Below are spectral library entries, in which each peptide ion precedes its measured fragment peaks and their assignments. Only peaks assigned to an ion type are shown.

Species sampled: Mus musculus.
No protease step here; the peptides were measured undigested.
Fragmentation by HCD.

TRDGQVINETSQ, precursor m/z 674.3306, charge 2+
'102.056': 4 [imm(E)]
'130.050': 42 [y1-NH3]
'147.077': 100 [y1]
'171.077': 8 [int TS-H2O]
'189.087': 4 [int TS]
'216.098': 16 [y2-H2O]
'217.082': 26 [y2-NH3]
'226.082': 8 [int NE-H2O]
'228.134': 6 [int QV]
'234.109': 90 [y2]
'241.130': 5 [b2-NH3]
'244.093': 24 [int NE]
'258.156': 5 [b2]
'317.146': 7 [y3-H2O]
'327.130': 10 [int NET-H2O]
'335.156': 17 [y3]
'345.141': 9 [int NET]
'357.177': 4 [int INE]
'373.183': 3 [b3]
'442.733': 3 [b8²⁺]
'464.199': 3 [y4]
'507.255': 9 [b9²⁺]
'558.263': 14 [b5]
'560.231': 3 [y5-H2O]
'578.242': 5 [y5]
'592.289': 4 [b11-H2O²⁺]
'629.337': 19 [a6]
'657.332': 35 [b6]
'742.421': 18 [a7]
'770.416': 54 [b7]
'884.459': 20 [b8]
'985.507': 8 [a9]
'1013.502': 27 [b9]
'1086.555': 8 [a10]
'1096.539': 7 [b10-H2O]
'1114.550': 20 [b10]
'1173.587': 6 [a11]
'1183.571': 5 [b11-H2O]
'1201.582': 13 [b11]
Chance of being right: 99%